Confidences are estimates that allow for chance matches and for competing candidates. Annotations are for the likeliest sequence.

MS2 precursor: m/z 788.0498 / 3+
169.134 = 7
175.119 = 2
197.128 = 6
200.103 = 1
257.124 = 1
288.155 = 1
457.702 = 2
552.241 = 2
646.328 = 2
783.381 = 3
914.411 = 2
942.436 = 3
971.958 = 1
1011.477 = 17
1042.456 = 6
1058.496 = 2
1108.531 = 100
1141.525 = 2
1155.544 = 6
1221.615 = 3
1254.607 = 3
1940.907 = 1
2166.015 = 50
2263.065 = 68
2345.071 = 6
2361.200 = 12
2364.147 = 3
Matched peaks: [(175.119, "y(1)"), (646.328, "y(5)"), (783.381, "y(6)"), (1011.477, "y(8)"), (1108.531, "y(9)"), (1221.615, "y(10)"), (1940.907, "y(17)"), (2166.015, "y(19)"), (2263.065, "y(20)"), (197.128, "b(2)"), (942.436, "b(9)"), (1141.525, "b(11)"), (1254.607, "b(12)"), (169.134, "a(2)"), (200.103, "int AQ"), (257.124, "int QQ"), (552.241, "int PPQND")]
Candidate: VPPQNDSFGAQLPPMHQQQSR
Certainty: very high
Not ruled out: none in contention
Elemental formula: C101H156N32O32S
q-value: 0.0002
Protein match: Far upstream element-binding protein 1 (Fubp1, Q91WJ8)
Position in protein: 74-94
Organism: Mus musculus
Order taken from the database: P3-Q4, N5-G9, A10-Q11, P14-M15, Q17-S20

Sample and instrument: Sampled organism(s): Mus musculus. Recorded for this sample: material: RNA pull-down eluate from differentiated neuronal cell lysate; extract: desthiobiotinylated RNA affinity purification. The peptides come from proteins digested with trypsin. MS/MS acquired on Q Exactive HF. The peak lists were processed by MaxQuant, which moves fragments of known charge to their 1+ m/z.